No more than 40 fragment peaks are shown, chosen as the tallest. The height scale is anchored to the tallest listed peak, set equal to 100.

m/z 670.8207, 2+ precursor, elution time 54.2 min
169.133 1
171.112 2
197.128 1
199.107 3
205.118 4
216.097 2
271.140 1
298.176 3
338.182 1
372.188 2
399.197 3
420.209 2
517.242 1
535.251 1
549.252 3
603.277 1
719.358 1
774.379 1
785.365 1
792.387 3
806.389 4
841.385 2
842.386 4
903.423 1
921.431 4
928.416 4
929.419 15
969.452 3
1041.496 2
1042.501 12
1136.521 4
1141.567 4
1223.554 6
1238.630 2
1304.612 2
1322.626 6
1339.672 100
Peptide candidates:
- AQATYSGLESQSV: 0.99
Chemical formula: C56H89N15O23 | Precursor error: +0.9 ppm | Explained intensity: 19% | Backbone bonds with an ion: 8 of 12 | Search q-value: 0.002 | Protein: Heterogeneous nuclear ribonucleoprotein F (HNRNPF, P52597) | Taxon: Homo sapiens | Order taken from the database: A1-A3, G7-L8, S10-Q11
Assignments:
169.133 1 n/a
171.112 2 n/a
197.128 1 n/a
199.107 3 n/a
205.118 4 y2
216.097 2 n/a
271.140 1 b3
298.176 3 n/a
338.182 1 n/a
372.188 2 b4
399.197 3 n/a
420.209 2 y4
517.242 1 b5-H2O
535.251 1 b5
549.252 3 y5
603.277 1 n/a
719.358 1 y7
774.379 1 b8-H2O
785.365 1 n/a
792.387 3 b8
806.389 4 y8
841.385 2 n/a
842.386 4 n/a
903.423 1 b9-H2O
921.431 4 b9
928.416 4 n/a
929.419 15 n/a
969.452 3 y9
1041.496 2 n/a
1042.501 12 n/a
1136.521 4 b11
1141.567 4 n/a
1223.554 6 b12
1238.630 2 n/a
1304.612 2 n/a
1322.626 6 n/a
1339.672 100 n/a

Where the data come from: Sampled organism(s): Homo sapiens. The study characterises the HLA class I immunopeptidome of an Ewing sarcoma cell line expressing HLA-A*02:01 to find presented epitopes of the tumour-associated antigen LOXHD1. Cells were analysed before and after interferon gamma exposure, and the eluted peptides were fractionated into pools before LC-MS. Experimental condition: run type: fraction series; strain: SK-N-MC expressing HLA-A*02:01; material: cells; health: Ewing sarcoma; treatment: untreated; extract: HLA class I peptides (bb7.2 immunoprecipitation); fraction: 4. Digestion: none; peptides measured without protease treatment. Instrument for these spectra: Orbitrap Fusion.